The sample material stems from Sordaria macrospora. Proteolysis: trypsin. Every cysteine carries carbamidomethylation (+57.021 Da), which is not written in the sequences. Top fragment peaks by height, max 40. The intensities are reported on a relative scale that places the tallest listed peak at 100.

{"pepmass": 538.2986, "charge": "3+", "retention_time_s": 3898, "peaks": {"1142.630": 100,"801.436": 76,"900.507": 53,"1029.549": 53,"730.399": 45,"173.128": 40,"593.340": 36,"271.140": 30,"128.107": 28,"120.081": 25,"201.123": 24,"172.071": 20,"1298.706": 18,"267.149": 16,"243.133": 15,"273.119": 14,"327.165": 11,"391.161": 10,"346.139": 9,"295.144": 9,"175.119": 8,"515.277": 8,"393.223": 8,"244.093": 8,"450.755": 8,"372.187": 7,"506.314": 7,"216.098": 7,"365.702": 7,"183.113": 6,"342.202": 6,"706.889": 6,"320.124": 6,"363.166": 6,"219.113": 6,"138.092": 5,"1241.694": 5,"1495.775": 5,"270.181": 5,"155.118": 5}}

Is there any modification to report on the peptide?
Nope.

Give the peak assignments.
y1 at 175.12 | y3 at 393.22 | y5 at 593.34 | y6 at 730.40 | y6++ at 365.70 | y7 at 801.44 | y8 at 900.51 | y8++ at 450.76 | y9 at 1029.55 | y9++ at 515.28 | y10 at 1142.63 | y11 at 1241.69 | y13++ at 706.89 | b2 at 201.12 | b4 at 372.19 | b2-H2O at 183.11 | a2 at 173.13 | internal-NG at 172.07 | internal-TN at 216.10 | internal-FA at 219.11 | internal-LE at 243.13 | internal-GVL at 270.18 | internal-NGV at 271.14 | internal-TNG at 273.12 | internal-VLE at 342.20 | Imm-F at 120.08

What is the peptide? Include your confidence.
VTNGVLEVAHSIFAR [secure]

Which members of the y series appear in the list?
y1, y3, y5, y6, y7, y8, y9, y10, y11 and y13.